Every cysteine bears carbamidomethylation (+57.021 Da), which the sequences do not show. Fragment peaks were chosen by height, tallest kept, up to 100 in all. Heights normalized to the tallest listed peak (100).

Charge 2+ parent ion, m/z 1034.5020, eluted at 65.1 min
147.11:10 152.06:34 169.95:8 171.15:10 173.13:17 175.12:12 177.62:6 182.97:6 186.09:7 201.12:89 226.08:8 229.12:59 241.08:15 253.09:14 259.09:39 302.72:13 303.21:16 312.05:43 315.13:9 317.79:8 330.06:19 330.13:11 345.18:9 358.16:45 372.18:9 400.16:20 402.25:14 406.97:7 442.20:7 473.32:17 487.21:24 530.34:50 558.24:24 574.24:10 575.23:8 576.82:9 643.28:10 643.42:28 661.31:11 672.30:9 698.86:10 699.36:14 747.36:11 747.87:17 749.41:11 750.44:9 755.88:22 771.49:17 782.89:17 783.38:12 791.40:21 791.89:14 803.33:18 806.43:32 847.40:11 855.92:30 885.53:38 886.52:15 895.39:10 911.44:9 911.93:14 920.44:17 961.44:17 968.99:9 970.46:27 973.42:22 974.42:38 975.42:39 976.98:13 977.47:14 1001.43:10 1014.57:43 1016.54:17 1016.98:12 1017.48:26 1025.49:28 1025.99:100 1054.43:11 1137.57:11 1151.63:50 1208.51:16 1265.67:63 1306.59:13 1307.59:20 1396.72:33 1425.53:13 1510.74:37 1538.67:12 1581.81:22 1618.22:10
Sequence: DLEEANMNHENQLGGLRK (near certain, 99%)
PTMs: none
Chemical formula: C84H138N28O31S
Error: +4.4 ppm
Matched intensity: 61%
From protein: Myosin-4 (unc-54, P02566)
Residues: 1186-1203
Measured neutral mass: 2066.989 Da
Fragment annotation: 147.11 = y1, 186.09 = internal-AN, 201.12 = a2, 229.12 = b2, 241.08 = internal-EE-H2O, 259.09 = internal-EE, 303.21 = y2, 315.13 = internal-EAN, 330.13 = internal-EEA, 358.16 = b3, 372.18 = internal-LEE, 473.32 = y4, 487.21 = b4, 530.34 = y5, 558.24 = b5, 643.42 = y6, 672.30 = b6, 698.86 = y12 2+, 699.36 = y12 2+ isotope, 747.36 = y13-NH3 2+, 755.88 = y13 2+, 771.49 = y7, 782.89 = y14-NH3 2+, 791.40 = y14 2+, 803.33 = b7, 847.40 = y15-NH3 2+, 855.92 = y15 2+, 885.53 = y8, 911.44 = y16-H2O 2+, 911.93 = y16-NH3 2+, 920.44 = y16 2+, 961.44 = b17 2+, 976.98 = y17 2+, 1014.57 = y9, 1025.49 = prec-H2O 2+, 1025.99 = prec-NH3 2+, 1054.43 = b9, 1151.63 = y10, 1265.67 = y11, 1396.72 = y12, 1510.74 = y13, 1538.67 = b13, 1581.81 = y14

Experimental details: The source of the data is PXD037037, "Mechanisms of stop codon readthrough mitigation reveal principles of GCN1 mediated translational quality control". Organisms in this study: Caenorhabditis elegans and Homo sapiens. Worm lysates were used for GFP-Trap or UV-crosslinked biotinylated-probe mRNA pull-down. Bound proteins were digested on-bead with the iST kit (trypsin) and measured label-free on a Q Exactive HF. Proteolysis was carried out with trypsin. MS2 spectra: HCD, acquired on Q Exactive HF.